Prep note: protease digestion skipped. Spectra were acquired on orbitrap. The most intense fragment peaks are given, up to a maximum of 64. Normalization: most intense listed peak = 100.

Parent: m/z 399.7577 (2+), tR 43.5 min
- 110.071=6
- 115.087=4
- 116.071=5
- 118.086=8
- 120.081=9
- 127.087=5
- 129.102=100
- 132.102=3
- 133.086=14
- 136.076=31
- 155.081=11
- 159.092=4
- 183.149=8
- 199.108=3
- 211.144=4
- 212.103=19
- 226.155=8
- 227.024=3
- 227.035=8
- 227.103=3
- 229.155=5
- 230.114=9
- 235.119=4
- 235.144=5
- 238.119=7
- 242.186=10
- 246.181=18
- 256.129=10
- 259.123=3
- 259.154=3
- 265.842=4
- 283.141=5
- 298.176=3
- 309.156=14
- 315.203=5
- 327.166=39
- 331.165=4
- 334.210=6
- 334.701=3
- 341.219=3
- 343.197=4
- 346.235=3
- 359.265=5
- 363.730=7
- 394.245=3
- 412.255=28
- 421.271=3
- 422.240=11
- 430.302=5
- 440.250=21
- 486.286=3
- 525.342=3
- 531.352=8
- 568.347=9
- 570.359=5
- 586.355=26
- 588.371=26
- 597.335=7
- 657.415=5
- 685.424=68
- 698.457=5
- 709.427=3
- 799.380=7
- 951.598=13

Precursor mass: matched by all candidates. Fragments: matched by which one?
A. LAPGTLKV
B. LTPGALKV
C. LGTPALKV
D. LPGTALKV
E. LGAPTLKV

Best fit: D

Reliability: 0.99
Ions assigned: 118.086 = y1, 246.181 = y2, 359.265 = y3, 430.302 = y4, 531.352 = y5, 588.371 = y6, 685.424 = y7, 211.144 = b2, 440.250 = b5, 341.219 = b7^2+, 229.155 = y2-NH3, 570.359 = y6-H2O, 334.210 = y7-H2O^2+, 334.701 = y7-NH3^2+, 422.240 = b5-H2O, 183.149 = a2, 412.255 = a5, 212.103 = int. GTA-H2O, 230.114 = int. GTA, 238.119 = int. PGT-H2O, 256.129 = int. PGT, 327.166 = int. PGTA, 343.197 = int. GTAL, 568.347 = int. PGTALK